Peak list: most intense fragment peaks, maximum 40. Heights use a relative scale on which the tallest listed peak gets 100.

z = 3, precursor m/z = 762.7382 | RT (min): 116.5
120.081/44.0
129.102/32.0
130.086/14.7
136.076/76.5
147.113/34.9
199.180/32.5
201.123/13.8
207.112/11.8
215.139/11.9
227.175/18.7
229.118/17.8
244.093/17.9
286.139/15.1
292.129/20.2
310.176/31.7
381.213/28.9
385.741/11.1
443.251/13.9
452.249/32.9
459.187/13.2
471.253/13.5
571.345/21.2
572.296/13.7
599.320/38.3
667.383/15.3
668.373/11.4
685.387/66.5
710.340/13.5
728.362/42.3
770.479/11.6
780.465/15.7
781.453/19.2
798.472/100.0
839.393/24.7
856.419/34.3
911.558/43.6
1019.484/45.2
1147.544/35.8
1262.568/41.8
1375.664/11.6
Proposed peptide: INKDTLIIIDGAYQEFAAYK
Reliability: 99%
Close rivals: nothing close
Monoisotopic mass: 2285.1943 Da | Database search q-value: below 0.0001 | From protein: Histidinol-phosphate aminotransferase (hisC, A0AAI8MHI2) | Residues: 200-219 | Taxon: Helicobacter cinaedi | Order not fixed by the main ion series: I1-D4, T5-L6, G11-A12
Fragment matches: {"imm(F)": 120.081, "y_1-18": 129.102, "y_1-17": 130.086, "imm(Y)": 136.076, "y_1": 147.113, "LI-28 internal": 199.180, "ID-28 internal": 201.123, "TL internal": 215.139, "LI internal": 227.175, "ID internal": 229.118, "DGA internal": 244.093, "IDG internal": 286.139, "YQ internal": 292.129, "y_2": 310.176, "y_3": 381.213, "DTLI internal": 443.251, "y_4": 452.249, "b_4": 471.253, "y_5": 599.320, "b_6-18": 667.383, "b_6": 685.387, "y_6": 728.362, "a_7": 770.479, "b_7-18": 780.465, "b_7-17": 781.453, "b_7": 798.472, "y_7-17": 839.393, "y_7": 856.419, "b_8": 911.558, "y_8": 1019.484, "y_10": 1147.544, "y_11": 1262.568, "y_12": 1375.664}

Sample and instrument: The sample originates from Helicobacter cinaedi CCUG 18818 = ATCC BAA-847. Recorded for this sample: strain: ATCC BAA-847. The proteins underwent trypsin digestion. The data come from Q Exactive HF.